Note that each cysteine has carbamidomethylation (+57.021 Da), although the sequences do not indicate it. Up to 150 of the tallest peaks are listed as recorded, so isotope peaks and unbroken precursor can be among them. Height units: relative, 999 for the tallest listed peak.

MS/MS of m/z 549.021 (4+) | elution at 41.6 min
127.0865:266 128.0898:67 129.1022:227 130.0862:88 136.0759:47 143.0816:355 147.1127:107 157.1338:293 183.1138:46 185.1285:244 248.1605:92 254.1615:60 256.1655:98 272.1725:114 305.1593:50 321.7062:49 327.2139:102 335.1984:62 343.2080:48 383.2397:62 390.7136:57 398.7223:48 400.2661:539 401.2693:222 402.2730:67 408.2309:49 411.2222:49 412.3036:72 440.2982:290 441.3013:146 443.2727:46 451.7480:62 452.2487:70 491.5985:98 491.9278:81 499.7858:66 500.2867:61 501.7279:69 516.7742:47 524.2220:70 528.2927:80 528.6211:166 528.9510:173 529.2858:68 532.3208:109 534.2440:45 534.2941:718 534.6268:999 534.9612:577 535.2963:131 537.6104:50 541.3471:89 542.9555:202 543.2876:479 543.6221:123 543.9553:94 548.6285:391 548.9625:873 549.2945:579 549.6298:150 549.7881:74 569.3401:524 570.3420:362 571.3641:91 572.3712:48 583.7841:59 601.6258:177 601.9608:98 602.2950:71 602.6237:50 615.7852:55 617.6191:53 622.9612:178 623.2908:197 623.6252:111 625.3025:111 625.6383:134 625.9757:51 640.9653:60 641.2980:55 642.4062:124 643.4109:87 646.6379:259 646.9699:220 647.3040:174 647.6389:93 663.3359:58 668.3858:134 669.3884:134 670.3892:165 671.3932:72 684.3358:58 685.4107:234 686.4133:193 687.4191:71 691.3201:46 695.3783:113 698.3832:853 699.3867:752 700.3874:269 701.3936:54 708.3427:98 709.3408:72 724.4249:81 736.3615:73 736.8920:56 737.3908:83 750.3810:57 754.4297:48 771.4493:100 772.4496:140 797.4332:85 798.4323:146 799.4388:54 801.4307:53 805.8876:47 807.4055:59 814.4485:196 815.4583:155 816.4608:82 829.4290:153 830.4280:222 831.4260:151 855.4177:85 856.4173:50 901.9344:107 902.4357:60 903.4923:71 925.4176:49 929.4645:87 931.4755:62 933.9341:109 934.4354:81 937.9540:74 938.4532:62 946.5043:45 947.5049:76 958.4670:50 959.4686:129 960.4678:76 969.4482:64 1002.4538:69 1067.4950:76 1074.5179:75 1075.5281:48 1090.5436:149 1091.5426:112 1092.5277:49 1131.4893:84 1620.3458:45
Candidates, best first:
* AALASGNHQIVEM[Oxidation]CYQRTK (confidence 99%)
Mods: oxidation on M13
Formula: C91H149N29O30S2
Cleavages seen: 12 of 18
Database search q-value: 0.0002
Protein: Coatomer subunit alpha (LOC113495443, A0A7E5VNQ1)
Position in protein: 692-710
Organism: Trichoplusia ni
Peak annotations: y1 = 147.1127 | y2 = 248.1605 | y4 = 532.3208 | y5 = 695.3783 | y6 = 855.4177 | y7 = 1002.4538 | y7++ = 501.7279 | y8 = 1131.4893 | y9++ = 615.7852 | y11++ = 736.3615 | y15++ = 933.9341 | y15+++ = 622.9612 | y16++ = 969.4482 | y16+++ = 646.6379 | y17+++ = 684.3358 | b2 = 143.0816 | b3 = 256.1655 | y1-H2O = 129.1022 | y1-NH3 = 130.0862 | y7-CH4SO = 938.4532 | y8-CH4SO = 1067.4950 | y9-CH4SO++ = 583.7841 | y15-CH4SO++ = 901.9344 | y15-NH3++ = 925.4176 | Y immonium = 136.0759 | y15+++ isotope = 623.2908 | y15+++ 2nd isotope = 623.6252 | y16+++ isotope = 646.9699 | y16+++ 2nd isotope = 647.3040 | y16+++ 3rd isotope = 647.6389 | y6 isotope = 856.4173 | y15-CH4SO++ isotope = 902.4357 | y15++ isotope = 934.4354

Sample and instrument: The sample was prepared from Trichoplusia ni. Sample details: strain: High Five cells; material: purified recombinant human UBR4/KCMF1/CALM1 complex with copurified insect proteins; extract: HisTrap affinity and size-exclusion purification. Digestion protease: trypsin. The mass spectrometer used was Orbitrap Exploris 480, with HCD as the fragmentation method.